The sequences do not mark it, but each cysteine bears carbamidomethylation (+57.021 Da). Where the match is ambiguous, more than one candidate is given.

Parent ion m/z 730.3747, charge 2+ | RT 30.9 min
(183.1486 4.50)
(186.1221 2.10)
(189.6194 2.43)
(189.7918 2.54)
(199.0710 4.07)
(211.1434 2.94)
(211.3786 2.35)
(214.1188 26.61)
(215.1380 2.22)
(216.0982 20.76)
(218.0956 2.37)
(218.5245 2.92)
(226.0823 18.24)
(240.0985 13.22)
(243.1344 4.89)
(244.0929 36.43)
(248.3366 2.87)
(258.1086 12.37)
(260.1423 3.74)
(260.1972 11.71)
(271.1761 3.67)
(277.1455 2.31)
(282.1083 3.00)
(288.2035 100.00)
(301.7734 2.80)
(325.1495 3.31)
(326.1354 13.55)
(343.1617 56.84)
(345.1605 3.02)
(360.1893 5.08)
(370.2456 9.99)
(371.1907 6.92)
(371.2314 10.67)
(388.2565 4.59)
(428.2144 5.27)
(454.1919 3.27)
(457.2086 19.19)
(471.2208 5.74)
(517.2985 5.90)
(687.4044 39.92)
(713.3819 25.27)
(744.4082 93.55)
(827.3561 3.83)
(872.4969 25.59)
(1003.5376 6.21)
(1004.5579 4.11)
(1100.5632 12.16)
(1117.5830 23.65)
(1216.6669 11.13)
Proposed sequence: NEVNMKPIMDLR
How sure: confident
Formula: C61H106N18O19S2 | Theoretical neutral mass: 1458.7323 Da | Precursor mass error: +1.7 ppm | Intensity explained: 71% | Cleavages seen: 6 of 11 | Cleavage: one end was not made by the enzyme | Residues whose order the peaks leave open: N1-E2, P7-D10, L11-R12
Annotated peaks: 183.1486 = internal PI-28; 186.1221 = internal VN-28; 211.1434 = internal PI; 214.1188 = internal VN; 216.0982 = a_2; 226.0823 = b_2-18; 244.0929 = b_2; 260.1423 = internal MK; 271.1761 = y_2-17; 288.2035 = y_2; 325.1495 = b_3-18; 326.1354 = b_3-17; 343.1617 = b_3; 345.1605 = internal VNM; 457.2086 = b_4; 744.4082 = y_6; 872.4969 = y_7; 1003.5376 = y_8; 1100.5632 = y_9-17; 1117.5830 = y_9; 1216.6669 = y_10

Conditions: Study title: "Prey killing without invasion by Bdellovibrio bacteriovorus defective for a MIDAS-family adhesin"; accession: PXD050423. Sample conditions: organism: Escherichia coli prey with Bdellovibrio bacteriovorus predator; strain: B. bacteriovorus HD100 Δbd0875 on E. coli S17-1; material: empty bdelloplasts enriched by Percoll gradient; genotype: predator deletion of bd0875 (MIDAS adhesin). Enzymatic digestion was performed using trypsin. Instrument used: Q Exactive. Fragmentation used: HCD.